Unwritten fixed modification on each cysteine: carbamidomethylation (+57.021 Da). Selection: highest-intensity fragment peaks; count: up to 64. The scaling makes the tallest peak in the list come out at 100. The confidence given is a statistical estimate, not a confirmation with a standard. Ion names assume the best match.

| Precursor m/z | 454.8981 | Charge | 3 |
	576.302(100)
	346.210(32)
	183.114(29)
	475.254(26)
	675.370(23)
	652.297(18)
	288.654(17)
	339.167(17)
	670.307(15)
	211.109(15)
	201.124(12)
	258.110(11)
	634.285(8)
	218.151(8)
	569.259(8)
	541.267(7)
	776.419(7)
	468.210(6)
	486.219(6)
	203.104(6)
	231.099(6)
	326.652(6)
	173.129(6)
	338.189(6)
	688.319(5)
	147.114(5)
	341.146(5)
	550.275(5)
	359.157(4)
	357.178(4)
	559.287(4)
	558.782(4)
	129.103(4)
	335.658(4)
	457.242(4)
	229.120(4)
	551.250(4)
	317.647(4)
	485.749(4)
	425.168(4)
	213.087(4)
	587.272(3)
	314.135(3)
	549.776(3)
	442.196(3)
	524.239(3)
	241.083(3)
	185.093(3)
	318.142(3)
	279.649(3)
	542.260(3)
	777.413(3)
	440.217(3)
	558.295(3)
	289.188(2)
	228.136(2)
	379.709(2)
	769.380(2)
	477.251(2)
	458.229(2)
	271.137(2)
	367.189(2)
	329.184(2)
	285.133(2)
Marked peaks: 129.103 (y1-H2O+) | 147.114 (y1+) | 185.093 (int(TT-H2O)) | 201.124 (a2+) | 203.104 (int(TT)) | 211.109 (b2-H2O+) | 213.087 (int(ET-H2O)) | 218.151 (y2+) | 228.136 (int(VQ)) | 229.120 (b2+) | 231.099 (int(ET)) | 258.110 (int(QE)) | 279.649 (y6-H2O++) | 288.654 (y6++) | 289.188 (y3+) | 329.184 (a3+) | 338.189 (y7++) | 339.167 (b3-H2O+) | 341.146 (int(QET-H2O)) | 346.210 (y4+) | 357.178 (b3+) | 359.157 (int(QET)) | 379.709 (y8-H2O++) | 457.242 (y5-H2O+) | 458.229 (y5-NH3+) | 468.210 (b4-H2O+) | 475.254 (y5+) | 486.219 (b4+) | 558.295 (y6-H2O+) | 558.782 (y11-H2O++) | 559.287 (y11-H2O++ iso1) | 569.259 (b5-H2O+) | 576.302 (y6+) | 587.272 (b5+) | 670.307 (b6-H2O+) | 675.370 (y7+) | 688.319 (b6+) | 769.380 (b7-H2O+) | 776.419 (y8+)
Possible identities:
1. EVQETTVTEGAAK | almost certain
Molecular formula: C56H95N15O24
Theoretical neutral mass: 1361.6674 Da
Precursor mass error: +3.7 ppm
Protein: tRNA (guanine(26)-N(2))-dimethyltransferase (TRMT1, Q9NXH9)
Protein positions: 51-63
Taxon: Homo sapiens
Observed mass: 1361.672 Da

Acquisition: Species of origin: Homo sapiens. Protease for the digest: trypsin. The peptide ions were fragmented by HCD.